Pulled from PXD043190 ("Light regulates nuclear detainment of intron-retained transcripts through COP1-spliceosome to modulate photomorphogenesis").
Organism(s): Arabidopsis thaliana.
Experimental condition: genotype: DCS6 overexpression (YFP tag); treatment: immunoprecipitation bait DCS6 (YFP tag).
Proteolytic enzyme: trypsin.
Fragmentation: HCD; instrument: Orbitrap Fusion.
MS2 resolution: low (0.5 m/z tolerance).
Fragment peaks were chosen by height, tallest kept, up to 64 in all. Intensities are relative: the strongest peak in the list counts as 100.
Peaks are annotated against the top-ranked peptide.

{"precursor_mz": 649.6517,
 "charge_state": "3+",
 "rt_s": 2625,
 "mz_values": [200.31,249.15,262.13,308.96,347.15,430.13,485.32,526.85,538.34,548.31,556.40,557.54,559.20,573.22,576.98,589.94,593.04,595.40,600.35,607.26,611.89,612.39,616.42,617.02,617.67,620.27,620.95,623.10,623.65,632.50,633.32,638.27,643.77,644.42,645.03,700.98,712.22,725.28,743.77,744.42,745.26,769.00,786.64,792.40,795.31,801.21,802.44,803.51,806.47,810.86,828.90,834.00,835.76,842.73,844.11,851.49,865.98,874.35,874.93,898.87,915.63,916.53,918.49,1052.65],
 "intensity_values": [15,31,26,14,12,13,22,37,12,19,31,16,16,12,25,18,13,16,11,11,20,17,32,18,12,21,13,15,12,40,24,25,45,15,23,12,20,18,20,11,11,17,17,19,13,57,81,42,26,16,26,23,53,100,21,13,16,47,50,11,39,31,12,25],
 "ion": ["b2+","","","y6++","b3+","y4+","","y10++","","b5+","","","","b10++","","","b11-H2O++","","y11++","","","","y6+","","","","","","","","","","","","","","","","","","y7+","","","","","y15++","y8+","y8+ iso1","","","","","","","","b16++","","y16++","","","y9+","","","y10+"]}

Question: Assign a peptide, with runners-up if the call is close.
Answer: AQM[Oxidation]NSISM[Oxidation]HLGESVAIAR - high, 99%